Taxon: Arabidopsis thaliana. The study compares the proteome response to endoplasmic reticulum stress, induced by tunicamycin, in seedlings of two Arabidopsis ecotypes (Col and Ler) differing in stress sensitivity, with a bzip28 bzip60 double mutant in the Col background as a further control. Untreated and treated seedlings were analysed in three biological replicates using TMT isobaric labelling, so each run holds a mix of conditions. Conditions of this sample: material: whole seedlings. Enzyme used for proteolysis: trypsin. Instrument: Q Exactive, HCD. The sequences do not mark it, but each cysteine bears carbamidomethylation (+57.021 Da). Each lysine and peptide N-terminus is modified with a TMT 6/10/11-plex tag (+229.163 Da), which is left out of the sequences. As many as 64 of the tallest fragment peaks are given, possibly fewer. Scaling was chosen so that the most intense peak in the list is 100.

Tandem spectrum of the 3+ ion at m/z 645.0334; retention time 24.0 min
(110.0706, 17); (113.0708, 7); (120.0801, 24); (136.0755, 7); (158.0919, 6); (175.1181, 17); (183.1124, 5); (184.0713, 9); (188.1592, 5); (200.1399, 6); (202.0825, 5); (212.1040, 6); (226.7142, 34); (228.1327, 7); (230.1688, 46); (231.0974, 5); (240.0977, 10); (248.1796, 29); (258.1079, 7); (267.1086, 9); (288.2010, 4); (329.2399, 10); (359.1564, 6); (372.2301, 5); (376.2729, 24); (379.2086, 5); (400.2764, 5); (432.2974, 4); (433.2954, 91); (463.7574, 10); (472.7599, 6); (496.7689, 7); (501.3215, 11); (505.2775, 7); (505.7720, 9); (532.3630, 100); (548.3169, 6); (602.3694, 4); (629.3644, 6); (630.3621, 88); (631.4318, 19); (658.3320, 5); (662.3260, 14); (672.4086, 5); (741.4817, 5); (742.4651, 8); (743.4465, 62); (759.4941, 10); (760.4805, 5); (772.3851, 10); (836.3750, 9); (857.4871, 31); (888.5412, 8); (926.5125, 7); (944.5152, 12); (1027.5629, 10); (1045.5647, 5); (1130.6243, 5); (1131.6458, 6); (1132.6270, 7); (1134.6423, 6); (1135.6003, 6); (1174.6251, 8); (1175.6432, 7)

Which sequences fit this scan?
#1 VATEINSTEQVVGK, 99%

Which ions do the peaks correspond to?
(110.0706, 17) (none); (113.0708, 7) (none); (120.0801, 24) (none); (136.0755, 7) (none); (158.0919, 6) (none); (175.1181, 17) (none); (183.1124, 5) (none); (184.0713, 9) (internal NS-H2O); (188.1592, 5) (none); (200.1399, 6) (internal IN-CO); (202.0825, 5) (internal NS); (212.1040, 6) (none); (226.7142, 34) (none); (228.1327, 7) (internal IN); (230.1688, 46) (whole tag); (231.0974, 5) (internal TE); (240.0977, 10) (internal EQ-H2O); (248.1796, 29) (none); (258.1079, 7) (internal EQ); (267.1086, 9) (none); (288.2010, 4) (none); (329.2399, 10) (b1); (359.1564, 6) (internal TEQ); (372.2301, 5) (none); (376.2729, 24) (y1); (379.2086, 5) (none); (400.2764, 5) (b2); (432.2974, 4) (none); (433.2954, 91) (y2); (463.7574, 10) (none); (472.7599, 6) (none); (496.7689, 7) (none); (501.3215, 11) (b3); (505.2775, 7) (none); (505.7720, 9) (none); (532.3630, 100) (y3); (548.3169, 6) (none); (602.3694, 4) (a4); (629.3644, 6) (none); (630.3621, 88) (b4); (631.4318, 19) (y4); (658.3320, 5) (none); (662.3260, 14) (none); (672.4086, 5) (none); (741.4817, 5) (none); (742.4651, 8) (y5-NH3); (743.4465, 62) (b5); (759.4941, 10) (y5); (760.4805, 5) (none); (772.3851, 10) (none); (836.3750, 9) (none); (857.4871, 31) (b6); (888.5412, 8) (y6); (926.5125, 7) (b7-H2O); (944.5152, 12) (b7); (1027.5629, 10) (b8-H2O); (1045.5647, 5) (b8); (1130.6243, 5) (none); (1131.6458, 6) (none); (1132.6270, 7) (none); (1134.6423, 6) (none); (1135.6003, 6) (none); (1174.6251, 8) (b9); (1175.6432, 7) (b9 iso1)

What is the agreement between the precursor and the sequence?
Expected m/z 645.0384; deviation -7.7 ppm.

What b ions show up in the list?
b1, b2, b3, b4, b5, b6, b7, b8 and b9.

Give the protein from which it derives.
Magnesium-chelatase subunit ChlI-1, chloroplastic (CHLI1, P16127), residues 64 to 77; number of other genes with the same peptide: 1.

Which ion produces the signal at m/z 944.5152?
m/z 944.5152 is b7: the first 7 residues (VATEINS), charge 1+.